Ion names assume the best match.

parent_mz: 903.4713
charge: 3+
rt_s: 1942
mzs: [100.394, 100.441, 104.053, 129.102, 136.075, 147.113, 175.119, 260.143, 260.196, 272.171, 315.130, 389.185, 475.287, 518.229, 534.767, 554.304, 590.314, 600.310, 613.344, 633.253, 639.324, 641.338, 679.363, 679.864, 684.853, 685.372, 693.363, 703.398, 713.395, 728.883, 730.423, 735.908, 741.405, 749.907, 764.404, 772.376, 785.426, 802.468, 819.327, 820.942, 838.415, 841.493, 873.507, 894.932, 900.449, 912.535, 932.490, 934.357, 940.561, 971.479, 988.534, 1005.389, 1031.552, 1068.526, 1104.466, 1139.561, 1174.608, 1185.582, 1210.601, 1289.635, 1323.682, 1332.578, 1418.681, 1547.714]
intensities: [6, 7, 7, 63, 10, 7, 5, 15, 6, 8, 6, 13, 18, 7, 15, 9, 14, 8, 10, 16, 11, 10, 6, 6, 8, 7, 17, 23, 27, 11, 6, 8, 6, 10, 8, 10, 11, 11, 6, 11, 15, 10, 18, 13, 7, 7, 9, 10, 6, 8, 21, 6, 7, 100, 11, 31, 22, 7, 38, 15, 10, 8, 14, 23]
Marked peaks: 104.053 = Imm-M, 175.119 = y1, 272.171 = y2, 315.130 = internal NEA, 534.767 = y10^2, 554.304 = y5, 600.310 = b6, 641.338 = y6, 684.853 = b13-17^2, 693.363 = b13^2, 713.395 = b7, 749.907 = b14^2, 772.376 = y7, 785.426 = b15^2, 820.942 = b16^2, 841.493 = b8, 940.561 = b9, 971.479 = y9, 1068.526 = y10, 1139.561 = y11, 1174.608 = b23-18^2, 1210.601 = y12, 1323.682 = y13
Proposed sequence: AGRTDVLKVMNEAIAAPAQMSPNAPR
Certainty: 99%
Mods: none | Chemical formula: C114H194N36O36S2 | Calculated mass: 2707.3898 Da | Matched intensity: 44% | Bond coverage: 14 of 25 | Protein match: Polyribonucleotide nucleotidyltransferase (pnp, B2UNA9) | Residues: 535-560 | Taxon: Akkermansia muciniphila
Probably co-isolated: MKEEDWDAVLDTNLK (2+), giving 147.113 = y1, 260.143 = b2, 260.196 = y2, 389.185 = b3, 475.287 = y4, 518.229 = b4, 590.314 = y5, 633.253 = b5, 703.398 = y6, 802.468 = y7, 873.507 = y8, 934.357 = b7, 988.534 = y9, 1104.466 = b9, 1289.635 = y11, 1332.578 = b11, 1418.681 = y12, 1547.714 = y13

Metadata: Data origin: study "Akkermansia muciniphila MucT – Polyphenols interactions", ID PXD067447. The sample analysed here came from Akkermansia muciniphila ATCC BAA-835. Sample details: strain: MucT (ATCC BAA-835); material: cells; medium: basal medium; treatment: vehicle control; time: 21 h. Protease for the digest: trypsin. The measurements used Orbitrap Exploris 480 as the mass spectrometer and HCD for fragmentation.